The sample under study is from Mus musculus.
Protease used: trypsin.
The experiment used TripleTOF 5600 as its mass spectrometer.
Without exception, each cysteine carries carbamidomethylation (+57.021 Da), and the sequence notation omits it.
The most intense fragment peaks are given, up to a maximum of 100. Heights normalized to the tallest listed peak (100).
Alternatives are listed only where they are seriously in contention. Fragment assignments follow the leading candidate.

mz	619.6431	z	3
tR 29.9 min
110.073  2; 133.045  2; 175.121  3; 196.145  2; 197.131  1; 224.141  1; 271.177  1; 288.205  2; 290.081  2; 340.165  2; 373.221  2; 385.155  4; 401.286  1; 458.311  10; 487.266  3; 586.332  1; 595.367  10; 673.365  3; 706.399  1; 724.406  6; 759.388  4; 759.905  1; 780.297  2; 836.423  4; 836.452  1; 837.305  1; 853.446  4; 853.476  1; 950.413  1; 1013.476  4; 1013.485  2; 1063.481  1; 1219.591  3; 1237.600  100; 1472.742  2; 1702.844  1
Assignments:
175.121	y1 +R
373.221	y3 +PT
487.266	y4 +N
586.332	y5 +V
673.365	y6 +S
836.423	y7 +Y
759.388	y13(2+)
1702.844	y16 +GGA
340.165	b5
Top hit: GPGGAPPKDLMYSVNPTR (90%)
Error: -9.5 ppm | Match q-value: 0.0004 | Protein: Gastrokine-1 (Gkn1, Q9CR36) | Location: 108-125